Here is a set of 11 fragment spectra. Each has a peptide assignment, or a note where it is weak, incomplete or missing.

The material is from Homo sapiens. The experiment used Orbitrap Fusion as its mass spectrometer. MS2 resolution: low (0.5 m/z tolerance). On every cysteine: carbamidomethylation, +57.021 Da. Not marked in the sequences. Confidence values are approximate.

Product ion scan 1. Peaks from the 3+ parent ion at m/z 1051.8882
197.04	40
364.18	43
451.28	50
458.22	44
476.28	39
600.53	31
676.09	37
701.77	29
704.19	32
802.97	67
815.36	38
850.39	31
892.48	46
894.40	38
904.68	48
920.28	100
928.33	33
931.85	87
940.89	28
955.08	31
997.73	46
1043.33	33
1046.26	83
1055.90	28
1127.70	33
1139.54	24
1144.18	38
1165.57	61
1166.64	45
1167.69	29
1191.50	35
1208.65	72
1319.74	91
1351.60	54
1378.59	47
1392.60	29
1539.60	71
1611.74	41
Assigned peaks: none made
Candidates, best first: no reliable match

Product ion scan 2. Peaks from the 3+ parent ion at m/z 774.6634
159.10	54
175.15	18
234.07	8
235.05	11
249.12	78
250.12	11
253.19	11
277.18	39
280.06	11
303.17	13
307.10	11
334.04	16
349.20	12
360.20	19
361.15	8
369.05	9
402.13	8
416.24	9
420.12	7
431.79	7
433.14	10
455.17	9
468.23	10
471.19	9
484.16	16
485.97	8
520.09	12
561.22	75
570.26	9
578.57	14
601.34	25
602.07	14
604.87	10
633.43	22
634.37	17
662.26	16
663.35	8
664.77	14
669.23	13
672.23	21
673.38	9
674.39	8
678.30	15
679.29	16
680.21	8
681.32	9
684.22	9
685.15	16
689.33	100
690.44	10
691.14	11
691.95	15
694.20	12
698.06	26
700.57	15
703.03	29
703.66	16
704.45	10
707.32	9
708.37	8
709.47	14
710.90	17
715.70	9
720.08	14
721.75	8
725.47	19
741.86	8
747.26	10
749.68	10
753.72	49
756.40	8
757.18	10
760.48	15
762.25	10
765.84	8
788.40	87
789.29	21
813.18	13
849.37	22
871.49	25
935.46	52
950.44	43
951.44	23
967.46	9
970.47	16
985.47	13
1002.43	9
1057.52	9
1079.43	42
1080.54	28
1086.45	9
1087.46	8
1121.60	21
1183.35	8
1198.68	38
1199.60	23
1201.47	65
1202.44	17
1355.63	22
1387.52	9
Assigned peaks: none made
Candidates, best first: no peptide assigned

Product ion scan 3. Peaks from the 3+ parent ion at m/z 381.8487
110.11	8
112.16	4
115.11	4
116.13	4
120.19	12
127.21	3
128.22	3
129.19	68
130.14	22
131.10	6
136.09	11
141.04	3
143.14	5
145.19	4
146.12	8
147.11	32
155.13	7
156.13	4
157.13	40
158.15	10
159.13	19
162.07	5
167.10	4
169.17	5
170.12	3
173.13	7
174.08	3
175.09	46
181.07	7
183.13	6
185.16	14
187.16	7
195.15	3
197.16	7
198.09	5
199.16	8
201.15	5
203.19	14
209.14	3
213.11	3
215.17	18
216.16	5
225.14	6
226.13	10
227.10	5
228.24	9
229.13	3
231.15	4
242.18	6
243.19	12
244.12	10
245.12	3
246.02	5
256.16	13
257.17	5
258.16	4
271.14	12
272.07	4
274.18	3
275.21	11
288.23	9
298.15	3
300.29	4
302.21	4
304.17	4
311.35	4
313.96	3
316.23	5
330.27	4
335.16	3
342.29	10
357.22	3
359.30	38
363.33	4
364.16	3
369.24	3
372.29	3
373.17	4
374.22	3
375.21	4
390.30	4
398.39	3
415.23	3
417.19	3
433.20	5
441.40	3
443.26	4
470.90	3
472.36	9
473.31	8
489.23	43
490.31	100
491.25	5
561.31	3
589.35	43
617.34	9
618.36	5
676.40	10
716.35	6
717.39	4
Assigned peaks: none made
Candidates, best first: none found

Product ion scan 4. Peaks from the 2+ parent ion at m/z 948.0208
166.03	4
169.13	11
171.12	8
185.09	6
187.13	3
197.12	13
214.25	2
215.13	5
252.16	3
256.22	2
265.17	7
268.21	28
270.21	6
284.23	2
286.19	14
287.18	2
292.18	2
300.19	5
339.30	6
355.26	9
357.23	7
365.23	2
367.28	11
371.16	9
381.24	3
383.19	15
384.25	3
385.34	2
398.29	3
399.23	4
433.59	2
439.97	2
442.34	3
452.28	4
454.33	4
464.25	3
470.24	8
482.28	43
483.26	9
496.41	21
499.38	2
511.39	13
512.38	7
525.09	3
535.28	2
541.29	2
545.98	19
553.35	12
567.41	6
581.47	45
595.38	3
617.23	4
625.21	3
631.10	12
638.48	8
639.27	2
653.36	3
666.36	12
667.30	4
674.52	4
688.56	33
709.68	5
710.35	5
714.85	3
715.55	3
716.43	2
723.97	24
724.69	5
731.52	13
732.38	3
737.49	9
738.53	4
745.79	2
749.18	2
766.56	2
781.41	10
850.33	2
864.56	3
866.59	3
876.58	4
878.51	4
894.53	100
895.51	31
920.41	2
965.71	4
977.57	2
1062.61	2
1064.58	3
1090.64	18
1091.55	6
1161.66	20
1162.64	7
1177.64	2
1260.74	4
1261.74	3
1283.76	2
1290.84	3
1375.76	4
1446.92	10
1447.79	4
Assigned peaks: none made
Candidates, best first: none found

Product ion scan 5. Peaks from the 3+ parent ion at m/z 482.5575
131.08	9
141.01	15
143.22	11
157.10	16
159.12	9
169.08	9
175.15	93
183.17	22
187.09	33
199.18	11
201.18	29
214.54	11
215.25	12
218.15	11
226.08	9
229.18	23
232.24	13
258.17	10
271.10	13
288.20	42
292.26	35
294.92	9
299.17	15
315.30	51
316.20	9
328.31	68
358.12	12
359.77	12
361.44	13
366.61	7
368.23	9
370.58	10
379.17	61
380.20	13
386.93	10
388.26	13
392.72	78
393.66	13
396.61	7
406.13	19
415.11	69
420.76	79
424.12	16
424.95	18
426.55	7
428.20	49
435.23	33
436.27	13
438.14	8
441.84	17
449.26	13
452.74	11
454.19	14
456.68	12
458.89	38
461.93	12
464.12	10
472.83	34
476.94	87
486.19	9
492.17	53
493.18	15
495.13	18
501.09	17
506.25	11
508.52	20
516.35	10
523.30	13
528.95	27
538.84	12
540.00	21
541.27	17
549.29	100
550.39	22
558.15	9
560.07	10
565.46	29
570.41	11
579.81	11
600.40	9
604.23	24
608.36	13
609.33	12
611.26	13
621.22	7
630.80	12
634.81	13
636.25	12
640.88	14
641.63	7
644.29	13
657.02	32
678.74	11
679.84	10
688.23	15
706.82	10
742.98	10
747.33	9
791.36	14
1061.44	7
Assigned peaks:
y1 +R 175.15
y5 541.27
y6 2+ +N 328.31
b6 791.36
b6 2+ 396.61
b11 2+ 636.25
y1-H2O 157.10
y5-H2O 523.30
b3-H3PO4 299.17
b3-H2O 379.17
parent-H2O 3+ 476.94
b3-H2O isotope 380.20
Candidates, best first:
#1 ST[Phospho]QKS[Phospho]VNPGLVR (75%)
#2 S[Phospho]TQKS[Phospho]VNPGLVR (10%)
#3 S[Phospho]T[Phospho]QKSVNPGLVR (5%)

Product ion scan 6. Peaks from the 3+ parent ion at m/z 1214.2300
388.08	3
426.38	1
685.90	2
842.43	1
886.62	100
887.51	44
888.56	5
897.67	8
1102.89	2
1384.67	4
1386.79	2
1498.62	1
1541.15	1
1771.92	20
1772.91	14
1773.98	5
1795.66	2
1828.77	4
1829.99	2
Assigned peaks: none made
Candidates, best first: unknown

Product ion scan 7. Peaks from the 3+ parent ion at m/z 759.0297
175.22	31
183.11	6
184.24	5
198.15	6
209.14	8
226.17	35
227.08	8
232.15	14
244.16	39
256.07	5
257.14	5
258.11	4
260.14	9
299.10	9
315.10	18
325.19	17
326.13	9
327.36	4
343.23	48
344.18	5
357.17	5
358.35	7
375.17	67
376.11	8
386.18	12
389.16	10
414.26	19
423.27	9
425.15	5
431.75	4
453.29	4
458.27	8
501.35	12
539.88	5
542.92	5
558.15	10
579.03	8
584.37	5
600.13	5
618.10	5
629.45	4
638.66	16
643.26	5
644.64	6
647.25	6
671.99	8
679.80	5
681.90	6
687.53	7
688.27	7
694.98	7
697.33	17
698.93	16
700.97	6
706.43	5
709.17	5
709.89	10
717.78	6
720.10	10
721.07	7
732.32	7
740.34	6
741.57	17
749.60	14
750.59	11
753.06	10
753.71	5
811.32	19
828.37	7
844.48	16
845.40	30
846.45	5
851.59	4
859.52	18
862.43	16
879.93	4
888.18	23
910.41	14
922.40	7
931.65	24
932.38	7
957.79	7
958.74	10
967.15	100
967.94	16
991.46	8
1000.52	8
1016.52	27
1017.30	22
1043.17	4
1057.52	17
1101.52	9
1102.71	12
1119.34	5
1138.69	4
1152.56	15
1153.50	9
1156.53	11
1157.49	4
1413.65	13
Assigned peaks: none made
Candidates, best first: none found

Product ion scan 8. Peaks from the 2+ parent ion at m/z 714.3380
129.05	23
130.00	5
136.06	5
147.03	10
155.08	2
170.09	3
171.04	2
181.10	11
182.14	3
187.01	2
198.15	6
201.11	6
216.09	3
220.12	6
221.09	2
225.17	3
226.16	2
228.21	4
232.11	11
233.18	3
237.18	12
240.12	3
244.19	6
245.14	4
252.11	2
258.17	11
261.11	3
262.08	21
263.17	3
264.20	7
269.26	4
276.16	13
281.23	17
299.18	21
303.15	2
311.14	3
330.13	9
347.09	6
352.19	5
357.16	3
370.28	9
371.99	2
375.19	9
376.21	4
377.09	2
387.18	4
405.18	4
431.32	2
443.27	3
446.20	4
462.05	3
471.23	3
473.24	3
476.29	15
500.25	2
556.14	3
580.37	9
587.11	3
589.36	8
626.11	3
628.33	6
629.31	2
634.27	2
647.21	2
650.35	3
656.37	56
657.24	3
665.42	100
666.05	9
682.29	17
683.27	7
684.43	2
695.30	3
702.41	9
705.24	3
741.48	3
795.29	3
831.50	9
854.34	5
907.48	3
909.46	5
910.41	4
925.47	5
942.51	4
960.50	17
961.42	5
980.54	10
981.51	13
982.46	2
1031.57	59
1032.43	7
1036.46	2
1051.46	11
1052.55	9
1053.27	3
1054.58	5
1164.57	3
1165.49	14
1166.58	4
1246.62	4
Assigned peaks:
y1 +K 147.03
y2 +E 276.16
y3 +E 405.18
y4 +A 476.29
y5 +L 589.36
y6 +L 702.41
y7 +E 831.50
y8 +E 960.50
y9 +A 1031.57
y10 2+ +K 580.37
y11 +S 1246.62
y1-H2O 129.05
y2-H2O 258.17
y3-H2O 387.18
y8-H2O 942.51
b2-H3PO4 171.04
b3-H3PO4 299.18
b4-H3PO4 370.28
b6-H3PO4 628.33
b7-H3PO4 741.48
b9-H3PO4 925.47
b10-H3PO4 1054.58
parent-H3PO4 2+ 665.42
b6-H3PO4 isotope 629.31
y8 isotope 961.42
y9 isotope 1032.43
Candidates, best first:
#1 T[Phospho]SKAEELLAEEK (95%)
#2 TS[Phospho]KAEELLAEEK (5%)
Protein: Dynamin-1-like protein (DNM1L, O00429)
Organism: Homo sapiens
Order not shown by the fragments: none

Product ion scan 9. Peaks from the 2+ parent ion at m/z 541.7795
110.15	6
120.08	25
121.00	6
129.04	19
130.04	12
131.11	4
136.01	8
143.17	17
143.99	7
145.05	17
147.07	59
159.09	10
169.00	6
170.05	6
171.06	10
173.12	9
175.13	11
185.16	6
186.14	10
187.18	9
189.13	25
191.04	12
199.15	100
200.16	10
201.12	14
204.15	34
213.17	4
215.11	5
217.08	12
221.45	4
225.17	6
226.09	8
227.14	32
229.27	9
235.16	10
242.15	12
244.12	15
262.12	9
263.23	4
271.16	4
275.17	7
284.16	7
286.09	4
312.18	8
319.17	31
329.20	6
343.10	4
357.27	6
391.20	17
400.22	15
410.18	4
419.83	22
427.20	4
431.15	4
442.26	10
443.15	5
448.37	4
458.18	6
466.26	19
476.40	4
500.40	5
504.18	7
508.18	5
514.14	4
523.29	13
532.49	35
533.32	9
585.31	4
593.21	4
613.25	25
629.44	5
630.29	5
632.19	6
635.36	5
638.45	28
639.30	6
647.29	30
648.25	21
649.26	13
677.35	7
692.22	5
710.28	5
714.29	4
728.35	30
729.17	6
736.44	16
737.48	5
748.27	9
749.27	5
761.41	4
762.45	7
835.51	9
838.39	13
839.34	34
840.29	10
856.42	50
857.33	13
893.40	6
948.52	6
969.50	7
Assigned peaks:
y1 +K 147.07
b2 +KI 242.15
b3 +S 329.20
b7 835.51
y1-H2O 129.04
y8-H3PO4 856.42
b2-NH3 225.17
b3-NH3 312.18
b8-H3PO4 838.39
b8-H3PO4 2+ 419.83
parent-H2O 2+ 532.49
y8-H3PO4 isotope 857.33
Candidates, best first:
#1 KISES[Phospho]PLTK (55%)
#2 KISESPLT[Phospho]K (35%)
#3 KIS[Phospho]ESPLTK (10%)

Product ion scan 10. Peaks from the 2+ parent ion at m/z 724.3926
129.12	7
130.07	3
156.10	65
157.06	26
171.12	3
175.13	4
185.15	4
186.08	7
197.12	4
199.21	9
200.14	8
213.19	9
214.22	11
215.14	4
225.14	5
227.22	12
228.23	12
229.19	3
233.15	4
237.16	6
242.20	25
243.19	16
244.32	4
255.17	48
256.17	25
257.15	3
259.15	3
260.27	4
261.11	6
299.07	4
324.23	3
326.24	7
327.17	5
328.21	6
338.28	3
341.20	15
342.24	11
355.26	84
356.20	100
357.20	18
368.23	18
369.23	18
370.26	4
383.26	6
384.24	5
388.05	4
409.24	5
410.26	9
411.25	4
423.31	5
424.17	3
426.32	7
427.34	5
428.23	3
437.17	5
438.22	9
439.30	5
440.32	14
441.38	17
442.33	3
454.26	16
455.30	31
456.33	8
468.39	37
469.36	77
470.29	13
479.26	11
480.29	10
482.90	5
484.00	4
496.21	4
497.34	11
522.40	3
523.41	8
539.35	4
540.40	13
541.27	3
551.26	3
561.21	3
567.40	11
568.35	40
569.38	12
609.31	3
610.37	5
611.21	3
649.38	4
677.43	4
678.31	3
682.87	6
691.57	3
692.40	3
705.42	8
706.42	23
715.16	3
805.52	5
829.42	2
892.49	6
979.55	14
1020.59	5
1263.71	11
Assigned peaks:
y2 +IK 260.27
y7 649.38
y8 +G 706.42
y9 +V 805.52
y10 +S 892.49
y11 +S 979.55
y15 1263.71
b2 +AI 185.15
b3 +G 242.20
b5 +GG 356.20
b6 +L 469.36
y1-H2O 129.12
b5-H2O 338.28
a3 214.22
a5 328.21
a6 441.38
b5 isotope 357.20
b6 isotope 470.29
Candidates, best first:
#1 AIGGGLSSVGGGSSTIK (90%)
#2 VAALRVPGGASLT[Phospho]R (5%)
Order not shown by the fragments: A1-I2, G11-T15, I16-K17

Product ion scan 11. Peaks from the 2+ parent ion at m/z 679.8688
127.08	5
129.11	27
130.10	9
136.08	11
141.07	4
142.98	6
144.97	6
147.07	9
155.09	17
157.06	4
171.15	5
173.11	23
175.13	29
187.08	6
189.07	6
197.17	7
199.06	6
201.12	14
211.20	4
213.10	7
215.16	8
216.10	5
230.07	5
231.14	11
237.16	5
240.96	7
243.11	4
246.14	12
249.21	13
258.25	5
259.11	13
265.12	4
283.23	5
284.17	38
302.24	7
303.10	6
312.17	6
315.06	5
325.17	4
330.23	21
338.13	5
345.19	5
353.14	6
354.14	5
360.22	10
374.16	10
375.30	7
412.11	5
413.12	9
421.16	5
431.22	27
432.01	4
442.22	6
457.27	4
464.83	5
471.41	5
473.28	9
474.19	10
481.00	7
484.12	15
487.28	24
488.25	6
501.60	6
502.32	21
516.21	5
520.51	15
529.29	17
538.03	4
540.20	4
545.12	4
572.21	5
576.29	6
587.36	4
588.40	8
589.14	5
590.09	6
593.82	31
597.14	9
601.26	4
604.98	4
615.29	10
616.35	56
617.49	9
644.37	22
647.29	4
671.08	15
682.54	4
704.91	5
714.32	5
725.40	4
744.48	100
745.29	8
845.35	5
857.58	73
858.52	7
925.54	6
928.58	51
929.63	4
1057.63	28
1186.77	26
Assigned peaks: none made
Candidates, best first: no reliable match